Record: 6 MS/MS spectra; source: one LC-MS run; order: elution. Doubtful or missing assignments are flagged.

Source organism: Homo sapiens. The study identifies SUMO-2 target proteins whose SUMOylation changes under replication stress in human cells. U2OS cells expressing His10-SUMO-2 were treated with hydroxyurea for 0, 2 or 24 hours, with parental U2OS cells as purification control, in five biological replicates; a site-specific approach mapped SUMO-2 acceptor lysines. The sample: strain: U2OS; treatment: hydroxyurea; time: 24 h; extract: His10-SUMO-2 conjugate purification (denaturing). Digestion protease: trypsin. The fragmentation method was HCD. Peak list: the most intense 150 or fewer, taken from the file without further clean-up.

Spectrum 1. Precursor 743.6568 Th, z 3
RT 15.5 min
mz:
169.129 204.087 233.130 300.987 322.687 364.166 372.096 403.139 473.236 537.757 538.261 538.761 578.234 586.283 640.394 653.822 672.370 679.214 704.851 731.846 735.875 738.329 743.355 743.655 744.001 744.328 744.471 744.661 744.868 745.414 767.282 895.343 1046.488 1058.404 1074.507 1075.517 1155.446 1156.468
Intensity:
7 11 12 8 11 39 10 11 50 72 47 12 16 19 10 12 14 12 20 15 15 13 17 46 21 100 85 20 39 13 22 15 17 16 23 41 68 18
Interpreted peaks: 364.166 is y3, 767.282 is y6, 895.343 is y7, 1058.404 is y8, 1155.446 is y9, 578.234 is y9²⁺, 672.370 is b5, 473.236 is b8²⁺, 1074.507 is b9, 537.757 is b9²⁺, 586.283 is b10²⁺, 731.846 is b12²⁺, 743.655 is prec³⁺, 403.139 is int QC[Carbamidomethyl]N, 538.261 is b9²⁺ 13C, 538.761 is b9²⁺ 13C2
Assignment: HQRIHSGEEPYQC[Carbamidomethyl]NEC[Carbamidomethyl]GK
Confidence in the match: very likely, 90%
Calculated monoisotopic mass: 2227.9487 Da
Protein match: Zinc finger protein 397 (ZNF397, Q8NF99)
Location: 471-488

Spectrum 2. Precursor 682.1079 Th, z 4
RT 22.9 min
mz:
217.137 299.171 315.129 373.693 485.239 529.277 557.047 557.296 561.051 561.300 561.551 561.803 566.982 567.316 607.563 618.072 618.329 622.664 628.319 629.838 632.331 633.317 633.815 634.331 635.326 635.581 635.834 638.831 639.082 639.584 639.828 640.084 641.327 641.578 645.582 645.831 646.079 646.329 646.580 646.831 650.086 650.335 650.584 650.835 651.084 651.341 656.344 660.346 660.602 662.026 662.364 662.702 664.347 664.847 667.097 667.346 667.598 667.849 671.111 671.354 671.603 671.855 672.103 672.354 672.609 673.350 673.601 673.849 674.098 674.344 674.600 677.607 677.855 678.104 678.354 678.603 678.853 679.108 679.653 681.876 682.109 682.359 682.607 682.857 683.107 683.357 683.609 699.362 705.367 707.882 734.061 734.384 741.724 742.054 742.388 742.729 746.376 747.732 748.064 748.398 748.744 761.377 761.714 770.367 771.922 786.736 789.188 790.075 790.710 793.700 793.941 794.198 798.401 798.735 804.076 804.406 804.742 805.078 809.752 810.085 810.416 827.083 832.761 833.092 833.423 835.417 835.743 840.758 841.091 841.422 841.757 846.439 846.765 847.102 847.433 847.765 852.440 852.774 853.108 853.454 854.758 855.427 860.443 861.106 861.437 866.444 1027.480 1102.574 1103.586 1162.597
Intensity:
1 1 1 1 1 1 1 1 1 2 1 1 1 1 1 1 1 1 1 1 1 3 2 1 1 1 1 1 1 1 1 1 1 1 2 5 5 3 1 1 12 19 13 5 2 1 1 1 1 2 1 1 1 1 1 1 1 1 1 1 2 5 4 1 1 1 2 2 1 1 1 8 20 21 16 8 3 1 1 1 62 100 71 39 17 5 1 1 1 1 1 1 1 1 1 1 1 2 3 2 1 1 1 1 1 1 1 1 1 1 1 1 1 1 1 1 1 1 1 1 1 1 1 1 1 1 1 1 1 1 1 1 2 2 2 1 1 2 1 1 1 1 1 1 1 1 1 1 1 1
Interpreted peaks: 632.331 is y5, 761.377 is y6, 860.443 is y7, 1102.574 is y9, 629.838 is y10²⁺, 707.882 is y11²⁺, 771.922 is y12²⁺, 566.982 is y13³⁺, 662.026 is y15³⁺, 747.732 is y17³⁺, 809.752 is y19³⁺, 607.563 is y19⁴⁺, 852.440 is y20³⁺, 639.584 is y20⁴⁺, 664.347 is y21⁴⁺, 299.171 is b3, 485.239 is b5, 1027.480 is b9, 734.384 is b12²⁺, 622.664 is b15³⁺, 677.607 is prec-H2O⁴⁺, 677.855 is prec-NH3⁴⁺, 682.109 is prec⁴⁺, 315.129 is int QAD, 567.316 is y13³⁺ 13C, 662.364 is y15³⁺ 13C, 662.702 is y15³⁺ 13C2, 678.104 is prec-NH3⁴⁺ 13C, 678.354 is prec-NH3⁴⁺ 13C2, 678.603 is prec-NH3⁴⁺ 13C3, 682.359 is prec⁴⁺ 13C, 682.607 is prec⁴⁺ 13C2, 682.857 is prec⁴⁺ 13C3, 748.064 is y17³⁺ 13C, 748.398 is y17³⁺ 13C2, 810.085 is y19³⁺ 13C, 810.416 is y19³⁺ 13C2, 852.774 is y20³⁺ 13C, 853.108 is y20³⁺ 13C2, 1103.586 is y9 13C
Assignment: AVQADQERERQRRLEVEREAEK
Confidence in the match: near certain, 99%
Calculated monoisotopic mass: 2724.4016 Da
Protein match: Leucine-rich repeat-containing protein 59 (LRRC59, Q96AG4)
Location: 150-171

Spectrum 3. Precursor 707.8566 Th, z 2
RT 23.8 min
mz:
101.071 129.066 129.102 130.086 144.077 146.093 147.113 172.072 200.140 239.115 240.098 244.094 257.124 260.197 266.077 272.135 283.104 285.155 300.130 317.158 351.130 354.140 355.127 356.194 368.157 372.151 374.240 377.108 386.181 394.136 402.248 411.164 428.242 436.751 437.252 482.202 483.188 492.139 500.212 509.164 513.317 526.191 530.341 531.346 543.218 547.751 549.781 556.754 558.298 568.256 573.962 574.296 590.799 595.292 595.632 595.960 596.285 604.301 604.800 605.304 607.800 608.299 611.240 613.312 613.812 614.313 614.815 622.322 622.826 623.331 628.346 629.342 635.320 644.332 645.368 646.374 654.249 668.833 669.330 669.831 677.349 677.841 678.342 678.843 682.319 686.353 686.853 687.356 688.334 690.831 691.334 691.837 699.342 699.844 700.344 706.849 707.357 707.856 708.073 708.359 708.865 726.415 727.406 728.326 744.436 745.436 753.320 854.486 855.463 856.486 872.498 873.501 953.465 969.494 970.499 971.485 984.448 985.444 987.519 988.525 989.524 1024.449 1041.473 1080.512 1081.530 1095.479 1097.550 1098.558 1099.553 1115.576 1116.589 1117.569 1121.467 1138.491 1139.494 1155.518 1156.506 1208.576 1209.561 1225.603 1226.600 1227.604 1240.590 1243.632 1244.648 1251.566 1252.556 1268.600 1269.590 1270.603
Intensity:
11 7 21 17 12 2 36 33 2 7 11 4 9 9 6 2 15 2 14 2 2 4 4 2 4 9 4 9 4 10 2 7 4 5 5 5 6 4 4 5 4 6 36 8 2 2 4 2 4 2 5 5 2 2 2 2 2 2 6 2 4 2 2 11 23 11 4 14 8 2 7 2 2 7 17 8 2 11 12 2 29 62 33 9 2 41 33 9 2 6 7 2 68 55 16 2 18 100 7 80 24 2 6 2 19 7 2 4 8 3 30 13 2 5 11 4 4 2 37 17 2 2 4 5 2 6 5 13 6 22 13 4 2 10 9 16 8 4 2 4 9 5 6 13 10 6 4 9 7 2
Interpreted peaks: 147.113 is y1, 260.197 is y2, 374.240 is y3, 530.341 is y4, 645.368 is y5, 744.436 is y6, 872.498 is y7, 436.751 is y7²⁺, 987.519 is y8, 1115.576 is y9, 558.298 is y9²⁺, 1243.632 is y10, 622.322 is y10²⁺, 172.072 is b1, 300.130 is b2, 543.218 is b4, 1041.473 is b8, 1155.518 is b9, 1268.600 is b10, 129.102 is y1-H2O, 130.086 is y1-NH3, 513.317 is y4-NH3, 628.346 is y5-NH3, 727.406 is y6-NH3, 854.486 is y7-H2O, 855.463 is y7-NH3, 428.242 is y7-NH3²⁺, 970.499 is y8-NH3, 1098.558 is y9-NH3, 549.781 is y9-NH3²⁺, 1226.600 is y10-NH3, 613.312 is y10-H2O²⁺, 613.812 is y10-NH3²⁺, 283.104 is b2-NH3, 411.164 is b3-NH3, 526.191 is b4-NH3, 654.249 is b5-NH3, 753.320 is b6-NH3, 1024.449 is b8-NH3, 1138.491 is b9-NH3, 1251.566 is b10-NH3, 144.077 is a1, 272.135 is a2, 699.342 is prec-NH3²⁺, 707.856 is prec²⁺, 244.094 is int QD, 257.124 is int QQ, 372.151 is int QQD, 386.181 is int DRN, 500.212 is int QQDQ, 101.071 is imm. Q, 437.252 is y7²⁺ 13C, 531.346 is y4 13C, 614.313 is y10-NH3²⁺ 13C, 614.815 is y10-NH3²⁺ 13C2, 622.826 is y10²⁺ 13C, 623.331 is y10²⁺ 13C2, 646.374 is y5 13C, 699.844 is prec-NH3²⁺ 13C, 700.344 is prec-NH3²⁺ 13C2, 708.359 is prec²⁺ 13C, 708.865 is prec²⁺ 13C2, 745.436 is y6 13C, 873.501 is y7 13C, 988.525 is y8 13C, 989.524 is y8 13C2, 1099.553 is y9-NH3 13C, 1139.494 is b9-NH3 13C, 1227.604 is y10-NH3 13C
Assignment: [Carbamyl]-QQQDQVDRNIK
Confidence in the match: near certain, 99%
Calculated monoisotopic mass: 1413.6961 Da
Protein match: Non-POU domain-containing octamer-binding protein (NONO, Q15233)
Location: 280-290

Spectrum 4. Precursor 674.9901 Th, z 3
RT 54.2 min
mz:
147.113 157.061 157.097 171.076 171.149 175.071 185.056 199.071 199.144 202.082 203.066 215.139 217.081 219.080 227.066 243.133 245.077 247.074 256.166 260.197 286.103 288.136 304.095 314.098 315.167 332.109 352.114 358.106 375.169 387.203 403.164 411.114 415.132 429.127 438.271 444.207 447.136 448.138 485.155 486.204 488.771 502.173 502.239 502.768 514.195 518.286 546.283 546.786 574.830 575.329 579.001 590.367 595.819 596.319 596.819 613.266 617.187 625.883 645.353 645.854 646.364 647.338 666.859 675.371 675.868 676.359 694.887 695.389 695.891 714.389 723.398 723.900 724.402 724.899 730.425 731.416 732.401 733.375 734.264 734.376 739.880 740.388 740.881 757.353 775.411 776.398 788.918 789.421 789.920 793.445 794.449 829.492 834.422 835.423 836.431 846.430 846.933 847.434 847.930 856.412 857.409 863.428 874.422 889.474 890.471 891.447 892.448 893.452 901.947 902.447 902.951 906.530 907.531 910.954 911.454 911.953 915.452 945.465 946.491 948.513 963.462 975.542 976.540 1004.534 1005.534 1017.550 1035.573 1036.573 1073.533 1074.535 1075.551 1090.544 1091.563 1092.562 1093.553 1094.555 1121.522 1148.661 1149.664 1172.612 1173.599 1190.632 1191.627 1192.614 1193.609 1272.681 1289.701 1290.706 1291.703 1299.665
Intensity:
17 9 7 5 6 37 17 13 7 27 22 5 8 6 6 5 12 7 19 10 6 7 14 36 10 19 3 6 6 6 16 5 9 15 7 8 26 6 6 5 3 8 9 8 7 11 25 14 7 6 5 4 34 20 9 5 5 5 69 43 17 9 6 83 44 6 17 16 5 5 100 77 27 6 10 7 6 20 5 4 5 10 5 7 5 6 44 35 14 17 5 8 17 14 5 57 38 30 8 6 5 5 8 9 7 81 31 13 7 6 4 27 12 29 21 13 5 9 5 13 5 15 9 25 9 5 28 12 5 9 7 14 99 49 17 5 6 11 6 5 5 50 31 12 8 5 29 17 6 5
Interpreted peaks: 147.113 is y1, 733.375 is y6, 834.422 is y7, 891.447 is y8, 1004.534 is y9, 502.768 is y9²⁺, 1091.563 is y10, 546.283 is y10²⁺, 1190.632 is y11, 595.819 is y11²⁺, 1289.701 is y12, 645.353 is y12²⁺, 694.887 is y13²⁺, 723.398 is y14²⁺, 788.918 is y15²⁺, 846.430 is y16²⁺, 910.954 is y17²⁺, 203.066 is b2, 332.109 is b3, 447.136 is b4, 734.264 is b7, 874.422 is y8-NH3, 1074.535 is y10-NH3, 1172.612 is y11-H2O, 1173.599 is y11-NH3, 1272.681 is y12-NH3, 714.389 is y14-H2O²⁺, 901.947 is y17-H2O²⁺, 945.465 is y18-H2O²⁺, 185.056 is b2-H2O, 314.098 is b3-H2O, 429.127 is b4-H2O, 617.187 is b6-H2O, 175.071 is a2, 157.097 is int GV, 171.149 is int VV-CO, 199.071 is int SE-H2O, 199.144 is int VV, 217.081 is int SE, 219.080 is int DM-CO, 227.066 is int ED-H2O, 245.077 is int ED, 247.074 is int DM, 256.166 is int GVV, 288.136 is int MGV, 304.095 is int DMG, 387.203 is int MGVV, 403.164 is int DMGV, 448.138 is b4 13C, 546.786 is y10²⁺ 13C, 596.319 is y11²⁺ 13C, 596.819 is y11²⁺ 13C2, 645.854 is y12²⁺ 13C, 695.389 is y13²⁺ 13C, 695.891 is y13²⁺ 13C2, 723.900 is y14²⁺ 13C, 724.402 is y14²⁺ 13C2, 724.899 is y14²⁺ 13C3, 734.376 is y6 13C, 789.421 is y15²⁺ 13C, 789.920 is y15²⁺ 13C2, 835.423 is y7 13C, 836.431 is y7 13C2, 846.933 is y16²⁺ 13C, 847.434 is y16²⁺ 13C2, 847.930 is y16²⁺ 13C3, 892.448 is y8 13C, 893.452 is y8 13C2, 902.447 is y17-H2O²⁺ 13C, 902.951 is y17-H2O²⁺ 13C2, 911.454 is y17²⁺ 13C, 911.953 is y17²⁺ 13C2, 1005.534 is y9 13C, 1092.562 is y10 13C, 1191.627 is y11 13C, 1290.706 is y12 13C, 1291.703 is y12 13C2
Assignment: DSEDMGVVVSLGTGNRC[Carbamidomethyl]VK
Confidence in the match: near certain, 99%
Calculated monoisotopic mass: 2021.9510 Da
Protein match: Double-stranded RNA-specific adenosine deaminase (ADAR, P55265)
Location: 877-895

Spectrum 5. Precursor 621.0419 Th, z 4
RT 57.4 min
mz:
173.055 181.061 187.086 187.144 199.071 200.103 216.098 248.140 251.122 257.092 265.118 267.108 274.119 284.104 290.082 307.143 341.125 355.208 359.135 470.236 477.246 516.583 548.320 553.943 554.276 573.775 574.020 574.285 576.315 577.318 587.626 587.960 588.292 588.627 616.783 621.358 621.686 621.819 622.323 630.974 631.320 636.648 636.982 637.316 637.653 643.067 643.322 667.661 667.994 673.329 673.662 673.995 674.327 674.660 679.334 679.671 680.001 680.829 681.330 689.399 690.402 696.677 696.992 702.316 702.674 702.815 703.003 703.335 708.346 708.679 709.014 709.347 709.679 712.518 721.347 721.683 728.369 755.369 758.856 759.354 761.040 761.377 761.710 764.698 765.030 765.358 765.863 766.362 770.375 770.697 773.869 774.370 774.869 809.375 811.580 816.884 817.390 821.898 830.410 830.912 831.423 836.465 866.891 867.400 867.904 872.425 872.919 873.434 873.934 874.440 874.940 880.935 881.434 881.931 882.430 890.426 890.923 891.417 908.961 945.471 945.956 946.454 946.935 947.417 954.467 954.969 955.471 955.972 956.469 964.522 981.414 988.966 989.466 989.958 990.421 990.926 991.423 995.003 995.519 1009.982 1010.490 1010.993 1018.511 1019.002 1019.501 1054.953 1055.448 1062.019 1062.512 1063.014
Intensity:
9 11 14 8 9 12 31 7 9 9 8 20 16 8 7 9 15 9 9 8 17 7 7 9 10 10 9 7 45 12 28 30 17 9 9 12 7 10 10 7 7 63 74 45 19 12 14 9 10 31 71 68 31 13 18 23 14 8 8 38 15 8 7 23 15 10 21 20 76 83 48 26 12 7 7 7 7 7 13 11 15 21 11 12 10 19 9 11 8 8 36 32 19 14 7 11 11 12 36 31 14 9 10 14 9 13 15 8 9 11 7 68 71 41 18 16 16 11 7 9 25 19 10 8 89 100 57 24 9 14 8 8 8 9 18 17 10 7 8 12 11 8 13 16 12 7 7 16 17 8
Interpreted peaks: 307.143 is y2, 680.829 is y11²⁺, 773.869 is y12²⁺, 830.410 is y13²⁺, 553.943 is y13³⁺, 880.935 is y14²⁺, 587.626 is y14³⁺, 954.467 is y15²⁺, 636.648 is y15³⁺, 679.334 is y16³⁺, 1062.019 is y17²⁺, 708.346 is y17³⁺, 770.375 is y18³⁺, 173.055 is b2, 359.135 is b3, 765.358 is y12-NH3²⁺, 821.898 is y13-NH3²⁺, 872.425 is y14-NH3²⁺, 945.471 is y15-H2O²⁺, 945.956 is y15-NH3²⁺, 1009.982 is y16-NH3²⁺, 341.125 is b3-H2O, 616.783 is prec-NH3⁴⁺, 216.098 is int SQ, 274.119 is int WS, 554.276 is y13³⁺ 13C, 587.960 is y14³⁺ 13C, 588.292 is y14³⁺ 13C2, 588.627 is y14³⁺ 13C3, 636.982 is y15³⁺ 13C, 637.316 is y15³⁺ 13C2, 637.653 is y15³⁺ 13C3, 679.671 is y16³⁺ 13C, 680.001 is y16³⁺ 13C2, 681.330 is y11²⁺ 13C, 708.679 is y17³⁺ 13C, 709.014 is y17³⁺ 13C2, 709.347 is y17³⁺ 13C3, 765.863 is y12-NH3²⁺ 13C, 766.362 is y12-NH3²⁺ 13C2, 774.370 is y12²⁺ 13C, 774.869 is y12²⁺ 13C2, 830.912 is y13²⁺ 13C, 872.919 is y14-NH3²⁺ 13C, 881.434 is y14²⁺ 13C, 881.931 is y14²⁺ 13C2, 882.430 is y14²⁺ 13C3, 946.454 is y15-NH3²⁺ 13C, 954.969 is y15²⁺ 13C, 955.471 is y15²⁺ 13C2, 955.972 is y15²⁺ 13C3, 1010.490 is y16-NH3²⁺ 13C, 1010.993 is y16-NH3²⁺ 13C2, 1062.512 is y17²⁺ 13C, 1063.014 is y17²⁺ 13C2
Assignment: GDWSQFTLWQQGRRNENAC[Carbamidomethyl]K
Confidence in the match: very likely, 90%
Calculated monoisotopic mass: 2480.1404 Da
Protein match: Aspartyl/asparaginyl beta-hydroxylase (ASPH, Q12797)
Location: 623-642

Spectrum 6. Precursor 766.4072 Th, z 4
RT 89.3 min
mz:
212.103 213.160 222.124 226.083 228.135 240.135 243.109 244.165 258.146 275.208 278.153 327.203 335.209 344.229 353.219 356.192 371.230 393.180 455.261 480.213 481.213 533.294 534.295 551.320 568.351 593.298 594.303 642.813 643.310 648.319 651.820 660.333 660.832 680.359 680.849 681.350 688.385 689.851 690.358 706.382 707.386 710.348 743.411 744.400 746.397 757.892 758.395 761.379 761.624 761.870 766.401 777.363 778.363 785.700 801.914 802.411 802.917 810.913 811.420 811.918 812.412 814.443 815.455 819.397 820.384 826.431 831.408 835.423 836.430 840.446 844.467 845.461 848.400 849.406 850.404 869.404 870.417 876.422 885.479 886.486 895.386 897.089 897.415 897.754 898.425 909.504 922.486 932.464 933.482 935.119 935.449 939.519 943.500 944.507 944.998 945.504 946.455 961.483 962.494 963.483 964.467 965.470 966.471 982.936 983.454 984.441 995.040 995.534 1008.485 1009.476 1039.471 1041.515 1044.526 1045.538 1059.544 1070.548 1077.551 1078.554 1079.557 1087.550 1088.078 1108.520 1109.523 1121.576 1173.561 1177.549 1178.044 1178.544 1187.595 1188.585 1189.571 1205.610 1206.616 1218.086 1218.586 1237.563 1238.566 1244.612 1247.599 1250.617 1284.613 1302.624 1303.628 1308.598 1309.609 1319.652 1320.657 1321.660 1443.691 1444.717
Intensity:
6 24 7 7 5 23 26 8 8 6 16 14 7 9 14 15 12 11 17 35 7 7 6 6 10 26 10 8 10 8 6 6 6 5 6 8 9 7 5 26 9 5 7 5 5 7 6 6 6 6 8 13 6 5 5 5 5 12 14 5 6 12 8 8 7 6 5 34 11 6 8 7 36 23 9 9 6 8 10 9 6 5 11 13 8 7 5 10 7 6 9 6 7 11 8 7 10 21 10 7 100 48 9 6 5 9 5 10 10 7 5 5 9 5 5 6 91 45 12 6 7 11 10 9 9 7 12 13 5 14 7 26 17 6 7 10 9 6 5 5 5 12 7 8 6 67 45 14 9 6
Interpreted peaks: 278.153 is y2, 393.180 is y3, 480.213 is y4, 593.298 is y5, 706.382 is y6, 835.423 is y7, 964.467 is y8, 1077.551 is y9, 1205.610 is y10, 1319.652 is y11, 660.333 is y11²⁺, 743.411 is b21³⁺, 946.455 is y8-H2O, 1059.544 is y9-H2O, 1187.595 is y10-H2O, 1188.585 is y10-NH3, 1302.624 is y11-NH3, 651.820 is y11-NH3²⁺, 243.109 is int AGN, 327.203 is int VLN, 356.192 is int LNQ, 455.261 is int VLNQ, 481.213 is y4 13C, 594.303 is y5 13C, 660.832 is y11²⁺ 13C, 707.386 is y6 13C, 836.430 is y7 13C, 965.470 is y8 13C, 966.471 is y8 13C2, 1078.554 is y9 13C, 1079.557 is y9 13C2, 1206.616 is y10 13C, 1303.628 is y11-NH3 13C, 1320.657 is y11 13C, 1321.660 is y11 13C2
Assignment: ESLAGNKPAN[Deamidated]AVLHKVLNQLEELLSDMK
Confidence in the match: toss-up, 45%
Other contenders: ESLAGN[Deamidated]KPANAVLHKVLNQLEELLSDMK, toss-up, 40%; something else, long shot, 15%
The fragments leave the site open.